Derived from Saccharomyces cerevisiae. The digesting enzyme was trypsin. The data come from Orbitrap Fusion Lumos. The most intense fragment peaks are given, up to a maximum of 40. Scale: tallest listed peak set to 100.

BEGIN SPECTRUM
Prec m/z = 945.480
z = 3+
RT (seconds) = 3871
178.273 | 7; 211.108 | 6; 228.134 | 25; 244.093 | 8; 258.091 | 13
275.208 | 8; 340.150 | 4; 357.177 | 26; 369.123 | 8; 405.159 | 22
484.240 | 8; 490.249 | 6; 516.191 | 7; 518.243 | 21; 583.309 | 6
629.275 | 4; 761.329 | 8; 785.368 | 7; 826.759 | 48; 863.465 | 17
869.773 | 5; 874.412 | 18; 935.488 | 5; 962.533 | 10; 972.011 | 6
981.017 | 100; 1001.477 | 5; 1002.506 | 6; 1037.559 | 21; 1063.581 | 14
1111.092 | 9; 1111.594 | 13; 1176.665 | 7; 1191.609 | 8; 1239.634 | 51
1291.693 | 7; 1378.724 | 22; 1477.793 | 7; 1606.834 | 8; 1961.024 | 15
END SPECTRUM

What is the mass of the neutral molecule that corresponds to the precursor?
2833.418 Da, obtained as 3 × (m/z − 1.00728).

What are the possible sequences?
1. INEPC[Carbamidomethyl]FLPGTVEVSDLTVSC[Carbamidomethyl]ELVKK | almost certain, 99%

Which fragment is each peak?
m/z 211.108: b2-NH3
m/z 228.134: b2
m/z 244.093: internal NE
m/z 258.091: internal PC[Carbamidomethyl]
m/z 275.208: y2
m/z 340.150: b3-NH3
m/z 357.177: b3
m/z 405.159: internal PC[Carbamidomethyl]F
m/z 484.240: internal PGTVE
m/z 518.243: internal PC[Carbamidomethyl]FL
m/z 583.309: internal PGTVEV
m/z 761.329: b6
m/z 826.759: y22+++
m/z 863.465: y7
m/z 869.773: y23+++
m/z 874.412: b7
m/z 962.533: y8
m/z 972.011: y18-H2O++
m/z 981.017: y18++
m/z 1037.559: y19++
m/z 1063.581: y9
m/z 1111.092: y20++
m/z 1111.594: y20++ 13C
m/z 1176.665: y10
m/z 1239.634: y22++
m/z 1291.693: y11
m/z 1378.724: y12
m/z 1477.793: y13
m/z 1606.834: y14
m/z 1961.024: y18